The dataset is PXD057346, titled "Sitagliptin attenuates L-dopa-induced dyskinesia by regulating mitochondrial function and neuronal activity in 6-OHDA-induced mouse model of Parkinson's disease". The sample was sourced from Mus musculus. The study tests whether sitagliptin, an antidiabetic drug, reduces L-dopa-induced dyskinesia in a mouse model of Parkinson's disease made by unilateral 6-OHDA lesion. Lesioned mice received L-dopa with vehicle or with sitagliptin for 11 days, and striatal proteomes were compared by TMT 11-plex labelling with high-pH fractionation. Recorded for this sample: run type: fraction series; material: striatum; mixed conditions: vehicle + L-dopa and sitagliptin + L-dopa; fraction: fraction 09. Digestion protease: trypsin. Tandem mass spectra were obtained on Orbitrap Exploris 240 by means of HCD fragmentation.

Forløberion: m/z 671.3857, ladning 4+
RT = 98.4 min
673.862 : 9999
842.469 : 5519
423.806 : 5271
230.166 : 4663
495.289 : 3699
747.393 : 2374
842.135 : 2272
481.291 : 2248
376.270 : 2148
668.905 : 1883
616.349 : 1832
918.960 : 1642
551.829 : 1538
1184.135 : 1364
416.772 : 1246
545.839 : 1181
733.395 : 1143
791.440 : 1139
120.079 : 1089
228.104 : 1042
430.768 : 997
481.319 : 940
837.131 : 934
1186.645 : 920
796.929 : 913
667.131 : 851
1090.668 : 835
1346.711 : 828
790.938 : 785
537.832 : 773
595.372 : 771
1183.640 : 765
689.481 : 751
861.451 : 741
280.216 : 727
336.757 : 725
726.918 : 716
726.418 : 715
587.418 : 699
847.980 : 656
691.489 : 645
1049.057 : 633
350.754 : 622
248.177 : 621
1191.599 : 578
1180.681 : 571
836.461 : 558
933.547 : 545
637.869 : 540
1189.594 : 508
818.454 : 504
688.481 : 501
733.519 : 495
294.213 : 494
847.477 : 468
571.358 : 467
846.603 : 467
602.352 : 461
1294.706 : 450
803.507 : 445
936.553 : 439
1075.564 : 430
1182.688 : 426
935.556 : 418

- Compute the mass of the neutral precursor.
  Mass (neutral) 2681.514 Da, computed as (m/z − 1.00728) × 4.

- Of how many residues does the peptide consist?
  The peptide has 14 residues.

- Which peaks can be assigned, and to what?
  120.079 imm(F), 230.166 tag ion, 294.213 b1²⁺, 350.754 b2²⁺, 376.270 y1, 423.806 y3²⁺, 430.768 b3²⁺, 481.319 y4²⁺, 495.289 b4²⁺, 545.839 y5²⁺, 551.829 b5²⁺, 587.418 b1, 595.372 y6²⁺, 616.349 b6²⁺, 667.131 precursor-NH3⁴⁺, 668.905 y7²⁺, 673.862 b7²⁺, 726.418 y8²⁺, 726.918 y8²⁺+i, 733.519 y2, 747.393 b8²⁺, 790.938 y9²⁺, 791.440 y9²⁺+i, 796.929 b9²⁺, 846.603 y3, 847.477 y10²⁺, 847.980 y10²⁺+i, 861.451 b10²⁺, 918.960 b11²⁺, 1090.668 y5, 1346.711 b7

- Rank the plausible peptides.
  [+229.1629]-K[+229.1629]LC[+57.0215]ELEDFVEDLK[+229.1629]K[+229.1629]
Probability: 99%
Lower-ranked matches: none